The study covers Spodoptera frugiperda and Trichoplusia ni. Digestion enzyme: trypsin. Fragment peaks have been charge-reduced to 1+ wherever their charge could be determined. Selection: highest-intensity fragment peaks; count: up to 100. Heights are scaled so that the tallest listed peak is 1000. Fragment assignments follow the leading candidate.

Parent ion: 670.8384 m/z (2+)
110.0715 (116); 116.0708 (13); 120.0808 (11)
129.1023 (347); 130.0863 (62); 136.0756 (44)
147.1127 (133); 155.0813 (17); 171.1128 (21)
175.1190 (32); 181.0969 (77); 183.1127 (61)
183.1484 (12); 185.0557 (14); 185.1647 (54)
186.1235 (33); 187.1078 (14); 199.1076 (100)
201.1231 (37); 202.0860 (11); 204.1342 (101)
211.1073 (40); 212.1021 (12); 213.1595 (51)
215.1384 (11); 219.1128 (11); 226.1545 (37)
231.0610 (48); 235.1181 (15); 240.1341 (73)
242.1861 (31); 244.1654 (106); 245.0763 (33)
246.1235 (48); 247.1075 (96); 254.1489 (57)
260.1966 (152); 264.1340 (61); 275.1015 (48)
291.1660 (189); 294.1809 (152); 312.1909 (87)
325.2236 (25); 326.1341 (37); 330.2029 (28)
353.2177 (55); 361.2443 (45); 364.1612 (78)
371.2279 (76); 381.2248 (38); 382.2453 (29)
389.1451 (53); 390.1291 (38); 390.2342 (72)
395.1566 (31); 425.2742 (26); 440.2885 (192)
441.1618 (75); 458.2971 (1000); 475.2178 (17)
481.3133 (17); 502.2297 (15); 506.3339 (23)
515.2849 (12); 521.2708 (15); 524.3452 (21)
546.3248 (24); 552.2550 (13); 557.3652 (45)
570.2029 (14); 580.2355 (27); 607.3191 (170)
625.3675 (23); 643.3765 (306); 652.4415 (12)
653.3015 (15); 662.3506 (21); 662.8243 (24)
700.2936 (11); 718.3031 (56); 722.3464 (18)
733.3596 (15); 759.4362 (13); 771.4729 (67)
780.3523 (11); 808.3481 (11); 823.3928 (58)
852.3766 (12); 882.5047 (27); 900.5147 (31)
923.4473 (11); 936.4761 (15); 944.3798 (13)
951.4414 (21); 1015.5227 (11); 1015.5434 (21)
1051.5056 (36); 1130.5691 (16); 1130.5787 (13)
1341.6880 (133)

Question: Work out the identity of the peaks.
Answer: 147.1127: y1 +K | 204.1342: y2 +G | 291.1660: y3 +S | 390.2342: y4 +V | 546.3248: y6 +GV | 643.3765: y7 +P | 771.4729: y8 +K | 900.5147: y9 +E | 1015.5434: y10 +D | 1130.5691: y11 +D | 211.1073: b2 +[Gln->pyro-Glu]-QV | 326.1341: b3 +D | 441.1618: b4 +D | 570.2029: b5 +E | 852.3766: b8 +KPG | 951.4414: b9 +V | 129.1023: y1-H2O | 130.0863: y1-NH3 | 186.1235: y2-H2O | 187.1078: y2-NH3 | 625.3675: y7-H2O | 882.5047: y9-H2O | 183.1127: a2 | 923.4473: a9 | 254.1489: int PGV | 353.2177: int PGVV | 382.2453: int KPGV

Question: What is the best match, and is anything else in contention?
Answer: [Gln->pyro-Glu]-QVDDEKPGVVSGK
Confidence: near certain